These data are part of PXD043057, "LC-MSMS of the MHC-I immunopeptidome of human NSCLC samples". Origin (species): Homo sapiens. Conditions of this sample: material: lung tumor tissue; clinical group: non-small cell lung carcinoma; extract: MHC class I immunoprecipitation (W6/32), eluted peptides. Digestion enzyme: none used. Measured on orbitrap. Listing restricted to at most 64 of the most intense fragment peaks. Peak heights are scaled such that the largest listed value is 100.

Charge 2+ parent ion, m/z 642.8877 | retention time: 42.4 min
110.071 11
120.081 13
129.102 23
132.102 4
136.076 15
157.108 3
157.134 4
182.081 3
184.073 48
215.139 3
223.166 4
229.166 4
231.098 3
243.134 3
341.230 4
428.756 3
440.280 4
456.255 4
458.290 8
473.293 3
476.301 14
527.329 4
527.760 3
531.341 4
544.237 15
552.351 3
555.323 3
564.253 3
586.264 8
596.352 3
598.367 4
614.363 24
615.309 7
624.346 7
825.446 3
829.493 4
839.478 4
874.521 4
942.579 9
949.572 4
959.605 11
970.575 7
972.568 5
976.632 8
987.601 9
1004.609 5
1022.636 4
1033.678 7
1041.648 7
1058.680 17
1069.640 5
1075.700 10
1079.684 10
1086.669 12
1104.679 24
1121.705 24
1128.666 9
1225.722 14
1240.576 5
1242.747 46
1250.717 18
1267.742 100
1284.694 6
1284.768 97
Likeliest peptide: RRFRKFLVY
Confidence: 0.90
Modifications: none
Chemical formula: C62H97N19O11
Monoisotopic mass: 1283.7615 Da
Precursor mass error: -0.5 ppm
Explained intensity: 23%
Cleavages seen: 3 of 8
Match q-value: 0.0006
Protein: Rab GDP dissociation inhibitor beta (GDI2, P50395)
Position in protein: 138-146
Observed mass: 1283.761 Da
Stretches of unproven order: F3-V8
Interpreted peaks: {"1284.768": "p", "136.076": "immonium Y", "120.081": "immonium F", "1086.669": "b8-NH3", "1128.666": "y8", "987.601": "b7-NH3", "972.568": "y7", "598.367": "b4-H2O", "874.521": "b6-NH3", "552.351": "b8++", "182.081": "y1"}